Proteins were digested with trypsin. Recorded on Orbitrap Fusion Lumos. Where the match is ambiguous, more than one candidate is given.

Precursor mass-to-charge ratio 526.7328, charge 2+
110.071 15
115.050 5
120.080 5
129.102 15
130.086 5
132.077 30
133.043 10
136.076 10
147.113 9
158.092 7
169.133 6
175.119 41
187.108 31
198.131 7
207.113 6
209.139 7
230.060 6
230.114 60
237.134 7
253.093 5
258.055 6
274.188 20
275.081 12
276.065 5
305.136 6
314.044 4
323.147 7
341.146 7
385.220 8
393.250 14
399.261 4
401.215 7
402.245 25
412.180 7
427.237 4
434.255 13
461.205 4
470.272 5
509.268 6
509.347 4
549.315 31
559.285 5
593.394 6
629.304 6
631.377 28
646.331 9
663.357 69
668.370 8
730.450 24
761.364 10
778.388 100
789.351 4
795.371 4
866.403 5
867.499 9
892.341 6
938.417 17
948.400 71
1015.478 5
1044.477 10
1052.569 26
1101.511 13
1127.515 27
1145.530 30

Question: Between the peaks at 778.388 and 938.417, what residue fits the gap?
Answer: The residue matching the gap of 160.029 is cysteine (C) with carbamidomethylation, residue mass 160.031.

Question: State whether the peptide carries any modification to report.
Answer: Yes. Modification(s): carbamidomethylation on C2.

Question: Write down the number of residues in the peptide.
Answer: The peptide has 8 residues.

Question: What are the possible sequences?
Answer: NC[Carbamidomethyl]DNFQVR, probability 99%

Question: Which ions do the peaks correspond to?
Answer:
- F immonium, 120.080
- C(cam) immonium, 133.043
- y1-NH3, 158.092
- y1, 175.119
- b2-NH3, 258.055
- y2, 274.188
- b2, 275.081
- y3-NH3, 385.220
- y3, 402.245
- y4, 549.315
- y5-NH3, 646.331
- y5, 663.357
- y6-NH3, 761.364
- y6, 778.388
- y7, 938.417

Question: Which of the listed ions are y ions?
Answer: y1, y2, y3, y4, y5, y6 and y7.